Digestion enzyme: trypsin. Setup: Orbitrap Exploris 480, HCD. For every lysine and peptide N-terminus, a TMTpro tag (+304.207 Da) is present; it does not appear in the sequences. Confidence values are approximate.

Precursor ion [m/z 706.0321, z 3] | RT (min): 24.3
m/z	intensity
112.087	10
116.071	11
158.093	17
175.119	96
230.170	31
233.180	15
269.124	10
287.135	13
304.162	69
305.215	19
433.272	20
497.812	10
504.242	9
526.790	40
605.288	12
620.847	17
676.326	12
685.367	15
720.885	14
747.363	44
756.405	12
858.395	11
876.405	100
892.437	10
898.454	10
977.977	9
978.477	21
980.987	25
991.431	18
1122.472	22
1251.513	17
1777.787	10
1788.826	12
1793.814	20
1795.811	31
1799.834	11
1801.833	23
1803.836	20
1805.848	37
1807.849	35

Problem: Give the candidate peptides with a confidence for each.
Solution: {"QKEMDEAATAEER": "99%"}

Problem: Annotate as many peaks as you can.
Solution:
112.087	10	imm(R-NH3)
116.071	11	none
158.093	17	y1-NH3
175.119	96	y1
230.170	31	none
233.180	15	none
269.124	10	none
287.135	13	y2-NH3
304.162	69	y2
305.215	19	tag ion
433.272	20	b1
497.812	10	b3²⁺
504.242	9	y4
526.790	40	none
605.288	12	y5
620.847	17	b5²⁺
676.326	12	y6
685.367	15	b6²⁺
720.885	14	b7²⁺
747.363	44	y7
756.405	12	b8²⁺
858.395	11	y8-H2O
876.405	100	y8
892.437	10	none
898.454	10	b11-NH3²⁺
977.977	9	none
978.477	21	none
980.987	25	none
991.431	18	y9
1122.472	22	y10
1251.513	17	y11
1777.787	10	none
1788.826	12	none
1793.814	20	none
1795.811	31	none
1799.834	11	none
1801.833	23	none
1803.836	20	none
1805.848	37	none
1807.849	35	none